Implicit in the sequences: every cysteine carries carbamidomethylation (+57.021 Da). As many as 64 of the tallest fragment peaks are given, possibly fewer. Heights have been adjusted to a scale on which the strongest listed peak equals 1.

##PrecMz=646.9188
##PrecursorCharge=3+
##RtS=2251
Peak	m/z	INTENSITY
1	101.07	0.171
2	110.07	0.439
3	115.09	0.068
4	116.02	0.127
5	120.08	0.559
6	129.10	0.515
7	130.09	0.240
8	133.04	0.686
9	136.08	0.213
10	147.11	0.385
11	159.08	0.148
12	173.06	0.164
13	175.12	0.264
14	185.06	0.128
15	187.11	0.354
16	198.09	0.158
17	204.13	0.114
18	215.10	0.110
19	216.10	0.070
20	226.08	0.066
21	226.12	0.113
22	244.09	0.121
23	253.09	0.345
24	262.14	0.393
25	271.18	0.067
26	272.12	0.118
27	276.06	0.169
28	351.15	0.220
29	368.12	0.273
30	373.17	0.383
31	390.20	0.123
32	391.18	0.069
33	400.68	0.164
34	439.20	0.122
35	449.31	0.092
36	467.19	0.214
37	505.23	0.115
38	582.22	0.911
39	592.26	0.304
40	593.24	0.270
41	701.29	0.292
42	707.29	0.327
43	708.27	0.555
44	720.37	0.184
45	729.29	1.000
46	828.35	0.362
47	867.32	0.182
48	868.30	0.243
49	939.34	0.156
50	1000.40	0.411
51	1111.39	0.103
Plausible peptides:
1. DVDHDFVGDACDSDQ[+0.9840]DK [0.75]
Neutral mass: 1937.735 Da
Assignments:
147.11 → y1+
262.14 → y2+
391.18 → y3+
593.24 → y5+
708.27 → y6+
868.30 → y7+
939.34 → y8+
1111.39 → y10+
215.10 → b2+
467.19 → b4+
582.22 → b5+
729.29 → b6+
828.35 → b7+
1000.40 → b9+
129.10 → y1-H2O+
130.09 → y1-NH3+
373.17 → y3-H2O+
187.11 → a2+
439.20 → a4+
701.29 → a6+
173.06 → int. GD
244.09 → int. GDA
253.09 → int. DH
272.12 → int. VGD
276.06 → int. CD
368.12 → int. DHD
110.07 → immonium H
120.08 → immonium F
133.04 → immonium C(cam)

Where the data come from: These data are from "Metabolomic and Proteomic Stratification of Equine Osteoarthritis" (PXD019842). Taxon: Equus caballus. Sample conditions: material: synovial fluid; extract: ProteoMiner depleted. Proteolysis was carried out with trypsin. What were the spectra measured on? Q Exactive.